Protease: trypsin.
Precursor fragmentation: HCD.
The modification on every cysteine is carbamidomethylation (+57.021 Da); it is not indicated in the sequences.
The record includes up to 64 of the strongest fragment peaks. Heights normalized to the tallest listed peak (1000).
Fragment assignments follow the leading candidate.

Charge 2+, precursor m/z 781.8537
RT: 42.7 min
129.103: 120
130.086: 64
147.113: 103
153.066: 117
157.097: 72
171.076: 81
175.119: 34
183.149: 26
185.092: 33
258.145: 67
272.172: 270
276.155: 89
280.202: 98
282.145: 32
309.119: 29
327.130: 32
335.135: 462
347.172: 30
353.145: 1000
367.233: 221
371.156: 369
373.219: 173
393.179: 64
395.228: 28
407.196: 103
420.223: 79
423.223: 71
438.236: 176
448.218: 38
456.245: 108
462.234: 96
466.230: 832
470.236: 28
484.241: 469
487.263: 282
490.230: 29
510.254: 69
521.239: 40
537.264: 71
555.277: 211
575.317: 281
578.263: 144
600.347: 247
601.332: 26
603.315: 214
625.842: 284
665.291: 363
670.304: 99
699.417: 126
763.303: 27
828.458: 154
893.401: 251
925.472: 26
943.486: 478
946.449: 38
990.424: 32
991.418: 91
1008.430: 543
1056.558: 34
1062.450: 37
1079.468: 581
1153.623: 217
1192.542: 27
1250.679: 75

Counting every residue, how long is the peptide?
The peptide has 15 residues.

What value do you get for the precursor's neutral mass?
The m/z less the proton mass (1.00728), all multiplied by 2, is 1561.693 Da.

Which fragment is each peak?
129.103 y1-H2O, 130.086 y1-NH3, 147.113 y1, 258.145 y2-H2O, 276.155 y2, 353.145 b4-H2O, 371.156 b4, 407.196 y3, 456.245 a5, 466.230 b5-H2O, 484.241 b5, 521.239 y4, 537.264 b6-H2O, 555.277 b6, 578.263 y5, 665.291 y6, 670.304 b7, 893.401 y8, 990.424 y9-H2O, 1008.430 y9, 1062.450 y10-NH3, 1079.468 y10, 1192.542 y11

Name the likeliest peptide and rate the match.
1) (pyro)-QASTLADLDSGNMEK (high, 99%)

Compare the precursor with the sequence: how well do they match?
The theoretical value, m/z 781.8538, yields a relative error of -0.1 ppm.

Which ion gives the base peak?
The ion b4-H2O gives the peak at m/z 353.145; it corresponds to the first 4 residues (QAST), charge 1+ after loss of water.

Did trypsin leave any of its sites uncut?
The peptide contains none.

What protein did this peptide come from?
Dynein axonemal intermediate chain 7 (DNAI7, Q6TDU7), residues 190 to 204.